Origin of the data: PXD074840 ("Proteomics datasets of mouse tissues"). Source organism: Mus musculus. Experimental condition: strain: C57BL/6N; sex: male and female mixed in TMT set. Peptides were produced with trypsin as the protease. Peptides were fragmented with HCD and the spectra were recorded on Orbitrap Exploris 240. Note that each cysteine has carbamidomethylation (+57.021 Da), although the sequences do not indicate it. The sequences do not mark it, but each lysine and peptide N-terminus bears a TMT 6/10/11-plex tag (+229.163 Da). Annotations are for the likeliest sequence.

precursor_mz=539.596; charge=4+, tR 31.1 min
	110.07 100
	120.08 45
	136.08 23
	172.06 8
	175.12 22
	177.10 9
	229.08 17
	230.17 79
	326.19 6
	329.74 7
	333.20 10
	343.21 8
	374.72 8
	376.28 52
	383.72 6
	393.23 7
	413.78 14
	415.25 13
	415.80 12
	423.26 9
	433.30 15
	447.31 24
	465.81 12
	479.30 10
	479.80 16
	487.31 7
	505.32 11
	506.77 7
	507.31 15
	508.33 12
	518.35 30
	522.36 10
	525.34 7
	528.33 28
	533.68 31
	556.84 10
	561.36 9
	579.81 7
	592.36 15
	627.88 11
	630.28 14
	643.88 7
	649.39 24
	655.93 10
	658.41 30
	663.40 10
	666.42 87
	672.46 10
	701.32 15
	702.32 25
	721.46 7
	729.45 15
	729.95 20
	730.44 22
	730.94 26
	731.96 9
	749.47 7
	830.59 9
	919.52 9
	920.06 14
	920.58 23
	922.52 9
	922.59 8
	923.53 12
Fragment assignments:
376.28: y1 +K
830.59: y3 +PK
415.80: y3(2+)
522.36: y6(2+) +AAA
655.93: y9(2+) +PAV
423.26: b3(2+) +EEK
507.31: b5(2+) +PA
556.84: b6(2+) +V
592.36: b7(2+) +A
627.88: b8(2+) +A
663.40: b9(2+) +A
230.17: intact tag
Peptide call: EEKPAVAAAPKK (very likely)
Modifications: only the fixed ones | Chemical formula: C87[13C]16H175N19[15N]4O25 | Explained intensity: 21% | Taxon: Mus musculus | Order not shown by the fragments: E1-K3, P4-A5, P10-K11